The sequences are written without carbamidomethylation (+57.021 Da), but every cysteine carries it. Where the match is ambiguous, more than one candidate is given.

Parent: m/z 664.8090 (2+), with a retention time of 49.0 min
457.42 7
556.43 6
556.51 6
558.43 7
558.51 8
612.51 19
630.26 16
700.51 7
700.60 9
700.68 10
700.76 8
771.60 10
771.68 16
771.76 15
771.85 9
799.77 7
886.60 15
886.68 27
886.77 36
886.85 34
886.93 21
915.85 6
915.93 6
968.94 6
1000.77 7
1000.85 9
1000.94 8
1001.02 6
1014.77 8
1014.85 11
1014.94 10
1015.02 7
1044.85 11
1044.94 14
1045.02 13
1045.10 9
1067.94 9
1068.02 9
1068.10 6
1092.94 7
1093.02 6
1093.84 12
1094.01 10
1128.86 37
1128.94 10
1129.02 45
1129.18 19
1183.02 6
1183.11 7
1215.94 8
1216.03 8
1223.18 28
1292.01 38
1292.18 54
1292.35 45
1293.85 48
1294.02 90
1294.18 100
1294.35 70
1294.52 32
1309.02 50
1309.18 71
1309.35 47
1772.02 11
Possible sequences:
* ISNQDANEYFK: 75%
Observed mass: 1327.603 Da
Fragment assignments: y3 at 457.42; b5 at 558.51; b6-NH3 at 612.51; y5 at 700.68; y6 at 771.68; y7 at 886.77; y8 at 1014.85; y9 at 1128.86; y10 at 1215.94

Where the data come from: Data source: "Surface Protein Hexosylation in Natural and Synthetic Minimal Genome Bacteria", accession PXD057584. The study's record names Mycoplasmoides genitalium G37 and Mycoplasma mycoides subsp. capri str. GM12. The sample: strain: JCVI-Syn3A; material: membrane-enriched cell fraction; genotype: synthetic minimal genome; medium: SP4 medium with 3 mg/mL maltose; time: stationary phase; extract: trypsin/Lys-C digest, C18 cleanup. Digestion enzyme: trypsin. The mass spectrometer used for acquisition was LTQ Orbitrap Velos Pro. Expect fragment mass errors of up to 0.5 m/z.